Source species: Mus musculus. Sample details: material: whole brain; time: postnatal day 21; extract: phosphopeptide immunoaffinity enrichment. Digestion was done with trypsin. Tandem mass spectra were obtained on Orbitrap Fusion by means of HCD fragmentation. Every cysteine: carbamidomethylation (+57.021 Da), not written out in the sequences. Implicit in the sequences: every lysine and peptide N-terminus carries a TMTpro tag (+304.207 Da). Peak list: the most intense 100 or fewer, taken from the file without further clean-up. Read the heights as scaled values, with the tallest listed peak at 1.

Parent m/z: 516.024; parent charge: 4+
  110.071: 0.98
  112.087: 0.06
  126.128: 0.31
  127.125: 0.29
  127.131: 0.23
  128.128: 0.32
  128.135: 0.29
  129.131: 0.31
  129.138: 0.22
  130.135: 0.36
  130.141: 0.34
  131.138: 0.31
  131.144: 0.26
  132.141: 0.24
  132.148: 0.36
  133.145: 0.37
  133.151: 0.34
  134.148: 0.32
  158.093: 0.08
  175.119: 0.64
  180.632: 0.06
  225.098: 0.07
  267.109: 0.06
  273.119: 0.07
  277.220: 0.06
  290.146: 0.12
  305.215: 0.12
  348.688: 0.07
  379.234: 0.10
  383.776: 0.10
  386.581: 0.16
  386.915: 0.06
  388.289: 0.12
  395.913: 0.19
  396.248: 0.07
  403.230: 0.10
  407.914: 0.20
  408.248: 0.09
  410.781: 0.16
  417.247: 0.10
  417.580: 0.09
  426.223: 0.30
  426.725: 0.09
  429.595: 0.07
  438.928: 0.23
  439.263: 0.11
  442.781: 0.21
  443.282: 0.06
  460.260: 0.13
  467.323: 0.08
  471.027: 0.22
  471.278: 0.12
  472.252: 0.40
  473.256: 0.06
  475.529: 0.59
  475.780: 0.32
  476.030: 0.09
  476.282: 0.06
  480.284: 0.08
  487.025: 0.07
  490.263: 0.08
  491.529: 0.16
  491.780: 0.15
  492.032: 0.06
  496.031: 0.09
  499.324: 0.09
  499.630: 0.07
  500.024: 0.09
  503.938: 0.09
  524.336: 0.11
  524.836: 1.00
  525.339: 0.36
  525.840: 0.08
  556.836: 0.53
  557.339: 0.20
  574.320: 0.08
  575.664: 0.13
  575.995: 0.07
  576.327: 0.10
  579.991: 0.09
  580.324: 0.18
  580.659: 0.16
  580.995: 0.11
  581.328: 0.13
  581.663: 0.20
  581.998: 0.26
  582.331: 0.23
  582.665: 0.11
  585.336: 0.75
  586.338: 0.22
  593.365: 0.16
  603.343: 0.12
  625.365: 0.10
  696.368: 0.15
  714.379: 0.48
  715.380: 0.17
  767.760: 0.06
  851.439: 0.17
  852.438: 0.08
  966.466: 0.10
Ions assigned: {"110.071": "imm(H)", "112.087": "imm(R-NH3)", "126.128": "reporter", "127.125": "reporter", "127.131": "reporter", "128.128": "reporter", "128.135": "reporter", "129.131": "reporter", "129.138": "reporter", "130.135": "reporter", "130.141": "reporter", "131.138": "reporter", "131.144": "reporter", "132.141": "reporter", "132.148": "reporter", "133.145": "reporter", "133.151": "reporter", "134.148": "reporter", "158.093": "y1-NH3", "175.119": "y1", "267.109": "HE internal", "273.119": "y2-NH3", "290.146": "y2", "305.215": "cleaved tag", "403.230": "y3", "417.247": "b5^3", "417.580": "b5^3 isotope", "426.223": "y7-H3PO4^2", "426.725": "y7-H3PO4^2 isotope", "442.781": "b2^2", "443.282": "b2^2 isotope", "460.260": "b6^3", "472.252": "y4-H3PO4", "473.256": "y4-H3PO4 isotope", "491.529": "precursor-H3PO4^4", "491.780": "precursor-H3PO4^4 isotope", "492.032": "precursor-H3PO4^4 2nd isotope", "499.324": "b3^2", "500.024": "precursor-CH4SO^4", "556.836": "b4^2", "557.339": "b4^2 isotope", "585.336": "y5-H3PO4", "586.338": "y5-H3PO4 isotope", "625.365": "b5^2", "714.379": "y6-H3PO4", "715.380": "y6-H3PO4 isotope", "851.439": "y7-H3PO4", "852.438": "y7-H3PO4 isotope", "966.466": "y8-H3PO4"}
Sequences that fit:
* M[+15.9949]KLDHELS[+79.9663]LDR (confidence 0.99)
PTMs: oxidation on M1 and phosphorylation on S8; Molecular formula: C73[13C]14H148N19[15N]4O29PS; Bonds covered: 8 of 10; Source protein: DmX-like protein 2 (Dmxl2, Q8BPN8); Species: Mus musculus; Measured neutral mass: 2060.067 Da